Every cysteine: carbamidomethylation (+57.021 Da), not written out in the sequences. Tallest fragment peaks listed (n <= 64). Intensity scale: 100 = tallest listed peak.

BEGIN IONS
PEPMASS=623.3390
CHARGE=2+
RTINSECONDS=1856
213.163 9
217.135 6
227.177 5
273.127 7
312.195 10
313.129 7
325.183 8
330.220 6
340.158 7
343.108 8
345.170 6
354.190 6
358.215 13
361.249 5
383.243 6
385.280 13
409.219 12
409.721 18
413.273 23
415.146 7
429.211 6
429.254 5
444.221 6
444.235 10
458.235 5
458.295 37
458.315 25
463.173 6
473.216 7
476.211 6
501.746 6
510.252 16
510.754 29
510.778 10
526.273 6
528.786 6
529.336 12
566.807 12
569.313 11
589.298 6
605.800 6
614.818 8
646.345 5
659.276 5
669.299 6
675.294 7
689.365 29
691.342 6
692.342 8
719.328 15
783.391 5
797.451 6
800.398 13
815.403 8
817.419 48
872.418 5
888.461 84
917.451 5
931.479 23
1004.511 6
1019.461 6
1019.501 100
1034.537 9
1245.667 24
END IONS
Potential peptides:
#1 LLMAQCAPTIK (very high, 99%)
Modifications: only the fixed ones
Calculated mass: 1244.6621 Da
Precursor error: +1.1 ppm
Intensity explained: 51%
Source protein: GabD, succinate-semialdehyde dehydrogenase (gabD, Q57BN6)
Location: 241-251
Taxon: Brucella abortus
Observed mass: 1244.663 Da
Order not fixed by the main ion series: T9-K11
Peak identities: 227.177 (b2), 330.220 (a3), 358.215 (b3), 361.249 (y3), 409.219 (y7(2+)), 429.254 (b4), 458.295 (y4), 501.746 (y9-17(2+)), 510.252 (y9(2+)), 529.336 (y5), 566.807 (y10(2+)), 614.818 (precursor-17(2+)), 689.365 (y6), 800.398 (y7-17), 817.419 (y7), 888.461 (y8), 1019.501 (y9), 1245.667 (precursor)

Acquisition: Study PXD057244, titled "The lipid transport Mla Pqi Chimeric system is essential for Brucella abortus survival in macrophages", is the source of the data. Sample source (organism): Brucella abortus. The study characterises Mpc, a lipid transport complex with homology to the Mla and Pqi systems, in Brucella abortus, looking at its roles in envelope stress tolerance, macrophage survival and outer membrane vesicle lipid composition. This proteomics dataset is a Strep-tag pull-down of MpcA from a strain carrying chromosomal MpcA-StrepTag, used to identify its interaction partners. Experimental condition: material: cell lysate; extract: Strep-tag affinity pull-down of MpcA (MagStrep XT beads). Proteolysis: trypsin. Data were collected on timsTOF Pro.